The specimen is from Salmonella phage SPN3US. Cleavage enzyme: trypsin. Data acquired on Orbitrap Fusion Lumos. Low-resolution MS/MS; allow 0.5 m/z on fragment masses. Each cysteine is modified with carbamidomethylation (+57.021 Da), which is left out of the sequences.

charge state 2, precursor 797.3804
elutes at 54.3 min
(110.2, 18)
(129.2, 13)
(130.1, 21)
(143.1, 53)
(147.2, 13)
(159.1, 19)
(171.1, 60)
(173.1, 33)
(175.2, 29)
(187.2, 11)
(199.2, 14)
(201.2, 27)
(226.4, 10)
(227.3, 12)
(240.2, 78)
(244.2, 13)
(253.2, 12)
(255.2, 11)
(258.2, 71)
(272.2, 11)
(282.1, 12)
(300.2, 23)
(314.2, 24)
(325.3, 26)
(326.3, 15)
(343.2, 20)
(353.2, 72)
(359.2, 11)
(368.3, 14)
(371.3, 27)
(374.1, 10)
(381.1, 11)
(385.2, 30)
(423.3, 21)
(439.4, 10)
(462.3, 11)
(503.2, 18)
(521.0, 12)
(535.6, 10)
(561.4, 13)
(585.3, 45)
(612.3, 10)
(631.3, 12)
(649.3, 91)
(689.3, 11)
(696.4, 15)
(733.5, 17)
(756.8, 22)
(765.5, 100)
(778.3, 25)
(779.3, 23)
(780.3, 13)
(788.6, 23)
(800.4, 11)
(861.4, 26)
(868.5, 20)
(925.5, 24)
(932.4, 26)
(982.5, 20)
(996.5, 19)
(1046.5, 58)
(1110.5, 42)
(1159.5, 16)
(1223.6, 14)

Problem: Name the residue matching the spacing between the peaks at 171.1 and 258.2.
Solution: They sit 87.1 apart, and that matches serine (S) (residue mass 87.0).

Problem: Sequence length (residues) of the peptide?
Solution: 14 residues.

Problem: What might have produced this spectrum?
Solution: AVSLINAM(ox)EPEM(ox)EK - high

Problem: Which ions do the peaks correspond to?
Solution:
147.2  y1
423.3  y3
649.3  y5
778.3  y6
925.5  y7
996.5  y8
1110.5  y9
1223.6  y10
612.3  y10++
171.1  b2
258.2  b3
371.3  b4
129.2  y1-H2O
130.1  y1-NH3
631.3  y5-H2O
240.2  b3-H2O
353.2  b4-H2O
143.1  a2
788.6  parent-H2O++

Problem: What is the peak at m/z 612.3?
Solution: Ion: y10++. m/z: 612.3. Corresponds to the last 10 residues (INAMEPEMEK), charge 2+.

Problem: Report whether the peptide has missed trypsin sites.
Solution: Missed sites: 0.

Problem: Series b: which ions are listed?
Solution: b2, b3 and b4.

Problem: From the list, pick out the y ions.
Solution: y1, y3, y5, y6, y7, y8, y9 and y10.